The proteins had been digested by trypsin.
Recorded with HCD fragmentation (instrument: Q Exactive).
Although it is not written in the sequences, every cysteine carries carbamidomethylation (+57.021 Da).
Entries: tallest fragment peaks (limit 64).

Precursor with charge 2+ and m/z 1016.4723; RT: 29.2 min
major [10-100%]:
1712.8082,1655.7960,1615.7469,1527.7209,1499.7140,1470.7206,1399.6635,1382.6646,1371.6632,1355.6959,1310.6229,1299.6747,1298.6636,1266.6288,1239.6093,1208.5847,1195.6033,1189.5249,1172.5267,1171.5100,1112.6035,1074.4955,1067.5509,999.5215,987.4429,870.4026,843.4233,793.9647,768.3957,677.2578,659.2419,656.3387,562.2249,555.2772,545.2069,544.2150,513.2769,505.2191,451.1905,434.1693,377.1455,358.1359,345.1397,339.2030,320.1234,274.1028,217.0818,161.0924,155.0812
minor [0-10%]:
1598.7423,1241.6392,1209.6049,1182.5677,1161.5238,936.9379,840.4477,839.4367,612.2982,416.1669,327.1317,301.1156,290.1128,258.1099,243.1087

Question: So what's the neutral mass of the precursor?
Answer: Applying (m/z − 1.00728) × 2 yields 2030.930 Da.

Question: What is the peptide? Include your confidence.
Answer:
  DGFGGQDGGELRPLQSEGAAA, probability 0.99

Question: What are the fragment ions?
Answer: 161.0924 -> y2+ | 505.2191 -> y6+ | 843.4233 -> y9+ | 999.5215 -> y10+ | 1112.6035 -> y11+ | 1241.6392 -> y12+ | 1298.6636 -> y13+ | 1355.6959 -> y14+ | 1470.7206 -> y15+ | 1655.7960 -> y17+ | 1712.8082 -> y18+ | 320.1234 -> b3+ | 377.1455 -> b4+ | 434.1693 -> b5+ | 562.2249 -> b6+ | 677.2578 -> b7+ | 1189.5249 -> b12+ | 1399.6635 -> b14+ | 1527.7209 -> b15+ | 544.2150 -> b6-H2O+ | 545.2069 -> b6-NH3+ | 659.2419 -> b7-H2O+ | 1171.5100 -> b12-H2O+ | 1161.5238 -> a12+ | 1371.6632 -> a14+ | 1499.7140 -> a15+ | 217.0818 -> internal SE | 243.1087 -> internal GGQ | 258.1099 -> internal EGA | 274.1028 -> internal SEG | 301.1156 -> internal GQD | 327.1317 -> internal QSE-H2O | 339.2030 -> internal PLQ | 345.1397 -> internal QSE | 358.1359 -> internal GGQD | 555.2772 -> internal PLQSE | 612.2982 -> internal PLQSEG | 1299.6747 -> y13+ isotope

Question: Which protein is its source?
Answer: Prolyl hydroxylase EGLN2 (EGLN2, Q96KS0), residues 78 to 98.

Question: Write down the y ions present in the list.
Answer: y2, y6, y9, y10, y11, y12, y13, y14, y15, y17 and y18.